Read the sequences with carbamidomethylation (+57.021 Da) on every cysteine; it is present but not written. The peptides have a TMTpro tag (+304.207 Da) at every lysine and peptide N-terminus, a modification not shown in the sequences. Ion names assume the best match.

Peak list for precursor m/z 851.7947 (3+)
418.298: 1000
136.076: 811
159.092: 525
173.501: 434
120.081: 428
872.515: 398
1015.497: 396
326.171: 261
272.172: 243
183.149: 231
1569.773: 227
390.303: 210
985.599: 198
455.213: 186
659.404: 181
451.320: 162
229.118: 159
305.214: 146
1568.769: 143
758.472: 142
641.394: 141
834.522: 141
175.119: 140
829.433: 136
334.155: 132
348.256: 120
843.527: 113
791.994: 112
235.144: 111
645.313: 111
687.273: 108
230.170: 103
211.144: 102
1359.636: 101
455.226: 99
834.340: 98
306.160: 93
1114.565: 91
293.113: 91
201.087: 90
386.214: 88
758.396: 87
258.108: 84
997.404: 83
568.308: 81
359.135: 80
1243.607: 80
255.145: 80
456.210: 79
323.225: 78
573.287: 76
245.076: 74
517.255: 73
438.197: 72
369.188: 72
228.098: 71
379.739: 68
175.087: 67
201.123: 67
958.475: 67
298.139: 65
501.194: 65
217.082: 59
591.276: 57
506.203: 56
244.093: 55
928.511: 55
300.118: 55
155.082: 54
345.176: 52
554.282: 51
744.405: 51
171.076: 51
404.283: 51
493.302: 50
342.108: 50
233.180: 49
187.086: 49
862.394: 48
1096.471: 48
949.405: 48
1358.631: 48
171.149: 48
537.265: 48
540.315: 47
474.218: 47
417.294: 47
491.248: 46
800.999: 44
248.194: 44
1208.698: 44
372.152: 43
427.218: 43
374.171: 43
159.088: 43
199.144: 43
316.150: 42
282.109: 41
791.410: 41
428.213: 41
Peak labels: y1+ at 175.119; y2+ at 272.172; y3+ at 386.214; y4+ at 517.255; y5+ at 645.313; y6+ at 758.396; y7+ at 829.433; y8+ at 958.475; y9+ at 1015.497; y10+ at 1114.565; y11+ at 1243.607; y12+ at 1358.631; y14+ at 1568.769; b1+ at 418.298; b4+ at 659.404; b5+ at 758.472; b6+ at 872.515; b7+ at 985.599; y2-NH3+ at 255.145; y3-NH3+ at 369.188; b4-H2O+ at 641.394; a1+ at 390.303; int GEA at 258.108; int PLD at 326.171; int PLDE at 455.213; int PGSVN at 455.226; int PLDEV at 554.282; int PGSVNI at 568.308; whole tag at 305.214; y14+ M+1 at 1569.773
Proposed sequence: IPGSVNIPLDEVGEALQMNPR
Confidence: very high
Other possibilities: n/a
PTMs: only the fixed ones | Elemental formula: C105[13C]7H186N28[15N]2O35S | Monoisotopic mass: 2552.3593 Da | Precursor error: +1.2 ppm | Bond coverage: 17 of 20 | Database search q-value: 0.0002 | Protein: Thiosulfate sulfurtransferase like domain containing 3 (Tstd3, A0ABK0LHM8) | Residues: 74-94 | Protein's organism: Rattus norvegicus | Residues whose order the peaks leave open: P2-S4, P8-L9

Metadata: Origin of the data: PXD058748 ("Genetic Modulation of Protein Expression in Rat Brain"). Sample organism: Rattus norvegicus. Conditions of this sample: material: whole brain. Proteins were cut into peptides with trypsin. Acquisition details: instrument Orbitrap Fusion, fragmentation HCD.